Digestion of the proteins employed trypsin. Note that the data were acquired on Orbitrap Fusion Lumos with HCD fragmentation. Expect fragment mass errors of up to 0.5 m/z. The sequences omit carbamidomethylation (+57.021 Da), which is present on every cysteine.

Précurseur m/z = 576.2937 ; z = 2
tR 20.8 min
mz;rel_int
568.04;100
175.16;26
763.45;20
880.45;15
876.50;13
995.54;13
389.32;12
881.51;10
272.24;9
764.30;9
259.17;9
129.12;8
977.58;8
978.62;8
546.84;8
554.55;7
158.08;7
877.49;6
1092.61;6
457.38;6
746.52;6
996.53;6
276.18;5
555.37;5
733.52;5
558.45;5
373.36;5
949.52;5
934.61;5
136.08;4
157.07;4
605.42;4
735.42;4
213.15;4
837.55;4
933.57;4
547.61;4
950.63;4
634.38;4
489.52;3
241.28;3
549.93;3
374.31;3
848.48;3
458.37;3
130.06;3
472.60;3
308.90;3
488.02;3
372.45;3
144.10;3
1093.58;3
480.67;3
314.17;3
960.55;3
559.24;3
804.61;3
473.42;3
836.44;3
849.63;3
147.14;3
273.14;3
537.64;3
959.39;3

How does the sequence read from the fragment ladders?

The precursor sits at m/z 576.2937 with charge 2+, so the neutral mass is 1150.573 Da.

With water plus a proton (19.018) as the starting point, the y ladder from the C-terminus reads:
y1 175.16: +156.14 = R
y2 276.18: +101.02 = T
y3 389.32: +113.14 = L/I
y5 605.42: +216.10 = possibly D + T, or E + S
y6 733.52: +128.10 = K/Q
y7 880.45: +146.93 = F
y8 995.54: +115.09 = D
Subtracting the last y ion from MH+: 156.04 = R

b series, N-terminal end first, starting from the mass of a proton (1.007):
b2 272.24: +271.23 = possibly D + R
b ion 634.38: +362.14 = an unresolved gap
b ion 763.45: +129.07 = E
b ion 876.50: +113.05 = L/I
b ion 977.58: +101.08 = T
Mass difference, last b ion to MH+ minus H2O: 155.99 = R

The complement of y 605.42 lies 87.21 from b 634.38: S

Assigned peptide RDFQSELTR, theoretical mass 1150.573 Da. Note that the steps do not separate L from I or K from Q.

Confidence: very high
Assignments: 129.12 is a1; 158.08 is y1-NH3; 175.16 is y1; 259.17 is y2-NH3; 272.24 is b2; 276.18 is y2; 389.32 is y3; 605.42 is y5; 634.38 is b5; 733.52 is y6; 735.42 is a6; 763.45 is b6; 764.30 is b6 13C; 848.48 is a7; 876.50 is b7; 877.49 is b7 13C; 880.45 is y7; 881.51 is y7 13C; 949.52 is a8; 960.55 is b8-NH3; 977.58 is b8; 995.54 is y8; 996.53 is y8 13C